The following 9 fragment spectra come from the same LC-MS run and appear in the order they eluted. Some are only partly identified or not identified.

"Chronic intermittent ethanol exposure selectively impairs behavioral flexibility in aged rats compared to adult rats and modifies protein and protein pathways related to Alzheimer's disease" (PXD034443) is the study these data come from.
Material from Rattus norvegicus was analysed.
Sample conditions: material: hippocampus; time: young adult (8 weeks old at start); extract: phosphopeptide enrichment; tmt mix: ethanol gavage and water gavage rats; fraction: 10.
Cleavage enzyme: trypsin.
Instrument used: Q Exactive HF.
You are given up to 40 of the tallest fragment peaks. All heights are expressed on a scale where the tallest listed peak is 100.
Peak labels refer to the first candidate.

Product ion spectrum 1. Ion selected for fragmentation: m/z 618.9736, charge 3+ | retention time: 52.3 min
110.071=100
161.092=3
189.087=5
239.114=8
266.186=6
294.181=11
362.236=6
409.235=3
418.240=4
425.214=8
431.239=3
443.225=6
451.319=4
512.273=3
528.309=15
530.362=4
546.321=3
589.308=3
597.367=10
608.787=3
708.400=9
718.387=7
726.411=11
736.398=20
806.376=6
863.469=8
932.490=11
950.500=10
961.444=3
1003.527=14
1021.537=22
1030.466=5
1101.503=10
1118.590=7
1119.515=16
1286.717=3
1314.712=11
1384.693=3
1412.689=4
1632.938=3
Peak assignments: 443.225 -> y4; 736.398 -> y7; 362.236 -> b1; 961.444 -> b6; 1119.515 -> b8; 608.787 -> b9^2; 1412.689 -> b11; 425.214 -> y4-H2O; 718.387 -> y7-H2O; 528.309 -> b3-H3PO4; 726.411 -> b5-H3PO4; 806.376 -> b5-H2O; 863.469 -> b6-H3PO4; 950.500 -> b7-H3PO4; 1030.466 -> b7-H2O; 1021.537 -> b8-H3PO4; 1101.503 -> b8-H2O; 1118.590 -> b9-H3PO4; 1314.712 -> b11-H3PO4; 1384.693 -> a11; 161.092 -> int TS-CO; 189.087 -> int TS; 239.114 -> int TH; 294.181 -> int PPV; 431.239 -> int PPVH; 110.071 -> immonium H
First choice: [+304.2071]-GPS[+79.9663]PTHSAPPVHTSV
ID confidence: 85%
Alternatives: [+304.2071]-GPSPT[+79.9663]HSAPPVHTSV, 15%
Modifications: a TMTpro tag on the N-terminus and phosphorylation on S3
Species: Rattus norvegicus

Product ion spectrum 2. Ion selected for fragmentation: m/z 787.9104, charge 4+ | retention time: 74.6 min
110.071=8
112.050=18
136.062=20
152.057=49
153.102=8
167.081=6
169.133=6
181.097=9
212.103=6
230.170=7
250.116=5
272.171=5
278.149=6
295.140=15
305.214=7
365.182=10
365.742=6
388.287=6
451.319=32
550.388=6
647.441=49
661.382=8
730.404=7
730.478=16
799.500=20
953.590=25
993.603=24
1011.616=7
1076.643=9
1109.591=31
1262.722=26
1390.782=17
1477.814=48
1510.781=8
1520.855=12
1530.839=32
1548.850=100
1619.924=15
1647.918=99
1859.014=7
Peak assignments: 451.319 -> y1; 550.388 -> y2; 647.441 -> y3; 1109.591 -> y7; 953.590 -> b3; 1262.722 -> b6; 1390.782 -> b7; 1477.814 -> b8; 1548.850 -> b9; 1647.918 -> b10; 1859.014 -> b12; 730.478 -> y4-H3PO4; 365.742 -> y4-H3PO4^2; 1011.616 -> y7-H3PO4; 730.404 -> b8-H2O^2; 1530.839 -> b9-H2O; 1520.855 -> a9; 1619.924 -> a10; 212.103 -> int PN; 305.214 -> intact tag
First choice: [+304.2071]-EK[+304.2071]SPPDQSAVPNT[+79.9663]PPST[+79.9663]PVK[+304.2071]
ID confidence: 98%
Modifications: a TMTpro tag on the N-terminus, a TMTpro tag on K2, phosphorylation on T13, phosphorylation on T17 and a TMTpro tag on K20
Species: Rattus norvegicus

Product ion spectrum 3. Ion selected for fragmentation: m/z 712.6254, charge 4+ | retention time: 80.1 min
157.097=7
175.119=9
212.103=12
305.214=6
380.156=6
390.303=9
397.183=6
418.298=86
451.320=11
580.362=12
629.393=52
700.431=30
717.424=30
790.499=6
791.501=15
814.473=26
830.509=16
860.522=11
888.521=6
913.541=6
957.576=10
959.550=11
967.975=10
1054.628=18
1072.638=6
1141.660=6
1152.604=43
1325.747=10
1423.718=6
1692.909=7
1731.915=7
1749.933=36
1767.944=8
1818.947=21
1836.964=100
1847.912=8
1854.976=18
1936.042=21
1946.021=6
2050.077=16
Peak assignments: 175.119 -> y1; 717.424 -> y6; 830.509 -> y7; 959.550 -> y8; 1847.912 -> y16; 967.975 -> y17^2; 418.298 -> b1; 629.393 -> b3; 700.431 -> b4; 814.473 -> b5; 913.541 -> b6; 1692.909 -> y15-H3PO4; 1749.933 -> y16-H3PO4; 1836.964 -> y17-H3PO4; 1936.042 -> y18-H3PO4; 2050.077 -> y19-H3PO4; 390.303 -> a1; 212.103 -> int PN; 397.183 -> int PNAN; 305.214 -> intact tag
First choice: [+304.2071]-IPNANVSGS[+79.9663]HRGSVQELSTIQIR
ID confidence: 45%
Alternatives: [+304.2071]-IPNANVSGSHRGS[+79.9663]VQELSTIQIR, 45%; [+304.2071]-IPNANVS[+79.9663]GSHRGSVQELSTIQIR, 10%
Species: Rattus norvegicus

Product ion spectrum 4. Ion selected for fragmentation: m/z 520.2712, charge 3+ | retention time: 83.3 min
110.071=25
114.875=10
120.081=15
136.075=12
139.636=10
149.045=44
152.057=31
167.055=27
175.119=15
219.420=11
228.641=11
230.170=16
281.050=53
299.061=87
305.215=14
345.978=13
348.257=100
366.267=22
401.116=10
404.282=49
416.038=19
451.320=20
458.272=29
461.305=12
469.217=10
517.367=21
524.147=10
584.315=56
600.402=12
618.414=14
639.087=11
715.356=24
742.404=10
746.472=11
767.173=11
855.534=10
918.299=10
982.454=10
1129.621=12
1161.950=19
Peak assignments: 175.119 -> y1; 458.272 -> y4; 404.282 -> b1; 517.367 -> b2; 618.414 -> b3; 746.472 -> b4; 584.315 -> y6-H3PO4; 715.356 -> y7-H3PO4; 600.402 -> b3-H2O; 305.215 -> intact tag
First choice: [+304.2071]-VLTQMGS[+79.9663]PSVR
ID confidence: 99%
Modifications: a TMTpro tag on the N-terminus and phosphorylation on S7
Species: Rattus norvegicus

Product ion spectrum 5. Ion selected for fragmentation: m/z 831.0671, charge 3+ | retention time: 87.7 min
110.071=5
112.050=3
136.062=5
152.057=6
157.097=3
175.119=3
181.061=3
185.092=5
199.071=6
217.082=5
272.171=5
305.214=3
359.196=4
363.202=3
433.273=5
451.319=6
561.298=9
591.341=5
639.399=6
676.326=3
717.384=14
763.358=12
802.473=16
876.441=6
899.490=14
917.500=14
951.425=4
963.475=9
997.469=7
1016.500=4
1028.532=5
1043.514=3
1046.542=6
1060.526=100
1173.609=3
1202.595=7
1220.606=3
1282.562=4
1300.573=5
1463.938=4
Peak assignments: 175.119 -> y1; 272.171 -> y2; 561.298 -> y5; 676.326 -> y6; 763.358 -> y7; 876.441 -> y8; 963.475 -> y9; 1060.526 -> y10; 1173.609 -> y11; 433.273 -> b1; 591.341 -> b3; 717.384 -> b5-H3PO4; 917.500 -> b7-H3PO4; 997.469 -> b7-H2O; 1046.542 -> b8-H3PO4; 1220.606 -> b10-H3PO4; 1300.573 -> b10-H2O; 157.097 -> int PS-CO; 185.092 -> int PS; 199.071 -> int SE-H2O; 217.082 -> int SE; 305.214 -> intact tag
First choice: [+304.2071]-QGTGS[+79.9663]LSESSIPSISDTSTPR
ID confidence: 95%
Modifications: a TMTpro tag on the N-terminus and phosphorylation on S5
Species: Rattus norvegicus

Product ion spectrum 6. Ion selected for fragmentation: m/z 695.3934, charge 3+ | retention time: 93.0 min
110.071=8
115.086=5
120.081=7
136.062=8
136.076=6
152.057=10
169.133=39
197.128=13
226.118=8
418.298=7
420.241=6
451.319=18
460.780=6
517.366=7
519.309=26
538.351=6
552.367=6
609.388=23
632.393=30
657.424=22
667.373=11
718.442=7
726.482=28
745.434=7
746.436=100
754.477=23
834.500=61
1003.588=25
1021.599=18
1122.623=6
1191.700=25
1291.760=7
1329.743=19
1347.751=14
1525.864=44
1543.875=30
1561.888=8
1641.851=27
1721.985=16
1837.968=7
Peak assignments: 451.319 -> y1; 552.367 -> y2; 609.388 -> y3; 834.500 -> y5; 418.298 -> b1; 517.366 -> b2; 657.424 -> b4-H3PO4; 754.477 -> b5-H3PO4
First choice: [+304.2071]-IVAS[+79.9663]PPSTLPQGTK[+304.2071]
ID confidence: 95%
Modifications: a TMTpro tag on the N-terminus, phosphorylation on S4 and a TMTpro tag on K14
Species: Rattus norvegicus

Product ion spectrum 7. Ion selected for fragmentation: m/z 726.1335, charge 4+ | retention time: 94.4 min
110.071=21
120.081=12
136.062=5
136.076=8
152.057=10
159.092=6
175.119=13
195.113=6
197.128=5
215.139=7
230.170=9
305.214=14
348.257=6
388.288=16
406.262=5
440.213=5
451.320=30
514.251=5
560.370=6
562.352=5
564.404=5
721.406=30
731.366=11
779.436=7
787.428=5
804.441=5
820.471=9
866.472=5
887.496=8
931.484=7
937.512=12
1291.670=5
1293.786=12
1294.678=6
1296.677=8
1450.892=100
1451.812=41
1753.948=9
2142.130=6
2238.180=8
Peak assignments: 175.119 -> y1; 406.262 -> b1; 721.406 -> b4; 820.471 -> b5; 1753.948 -> b10; 779.436 -> y7-H3PO4; 866.472 -> y8-H3PO4; 937.512 -> y9-H3PO4; 804.441 -> b9-NH3^2; 305.214 -> intact tag
First choice: [+304.2071]-TLSDVEDQK[+304.2071]ELASPVS[+79.9663]PELR
ID confidence: 80%
Alternatives: [+304.2071]-TLSDVEDQK[+304.2071]ELAS[+79.9663]PVSPELR, 10%

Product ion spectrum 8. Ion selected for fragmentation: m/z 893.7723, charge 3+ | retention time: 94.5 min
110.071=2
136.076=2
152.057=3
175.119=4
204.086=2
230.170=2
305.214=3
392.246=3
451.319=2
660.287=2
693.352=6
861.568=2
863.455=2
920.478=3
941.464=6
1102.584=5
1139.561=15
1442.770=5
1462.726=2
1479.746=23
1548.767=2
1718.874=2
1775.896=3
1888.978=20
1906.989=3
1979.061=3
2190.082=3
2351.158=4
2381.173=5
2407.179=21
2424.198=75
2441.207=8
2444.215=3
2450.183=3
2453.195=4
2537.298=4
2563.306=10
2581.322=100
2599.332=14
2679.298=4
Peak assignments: 175.119 -> y1; 660.287 -> y6; 941.464 -> y9; 1139.561 -> y11; 1479.746 -> y14; 392.246 -> b1; 693.352 -> b3; 863.455 -> b5; 920.478 -> b6; 1462.726 -> y14-NH3; 1548.767 -> y15-H3PO4; 1718.874 -> y17-H3PO4; 1775.896 -> y18-H3PO4; 1888.978 -> y19-H3PO4; 2190.082 -> y21-H3PO4; 1102.584 -> b8-H3PO4; 1442.770 -> b11-H3PO4; 1979.061 -> b17-H3PO4; 2679.298 -> p; 305.214 -> intact tag
First choice: [+304.2071]-SWDLGGIS[+79.9663]PSRPTPALGPGC[+57.0215]NR
ID confidence: 99%
Modifications: a TMTpro tag on the N-terminus, phosphorylation on S8 and carbamidomethylation on C20

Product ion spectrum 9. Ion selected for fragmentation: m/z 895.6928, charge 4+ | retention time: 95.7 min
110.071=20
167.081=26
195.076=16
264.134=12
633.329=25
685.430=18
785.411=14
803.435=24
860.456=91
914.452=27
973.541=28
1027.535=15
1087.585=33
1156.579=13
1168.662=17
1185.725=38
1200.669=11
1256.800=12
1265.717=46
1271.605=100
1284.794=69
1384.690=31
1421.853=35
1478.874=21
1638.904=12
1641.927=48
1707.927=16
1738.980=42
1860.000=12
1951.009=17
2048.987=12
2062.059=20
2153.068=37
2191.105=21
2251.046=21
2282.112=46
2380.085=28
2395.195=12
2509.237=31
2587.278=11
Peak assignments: 633.329 -> y7; 803.435 -> y9; 860.456 -> y10; 973.541 -> y11; 1087.585 -> y12; 1200.669 -> y13; 1185.725 -> b9; 1284.794 -> b10; 1421.853 -> b11; 1478.874 -> b12; 1638.904 -> b13; 2048.987 -> b16; 2251.046 -> b18; 2380.085 -> b19; 1707.927 -> b14-H3PO4; 1951.009 -> b16-H3PO4; 2153.068 -> b18-H3PO4; 2282.112 -> b19-H3PO4; 2395.195 -> b20-H3PO4; 2509.237 -> b21-H3PO4; 1256.800 -> a10; 110.071 -> immonium H
First choice: [+304.2071]-GLRPGSSLLVHGC[+57.0215]S[+79.9663]QDSDELNLGGLGSAGSVR
ID confidence: 80%
Alternatives: [+304.2071]-GLRPGSSLLVHGC[+57.0215]SQDS[+79.9663]DELNLGGLGSAGSVR, 10%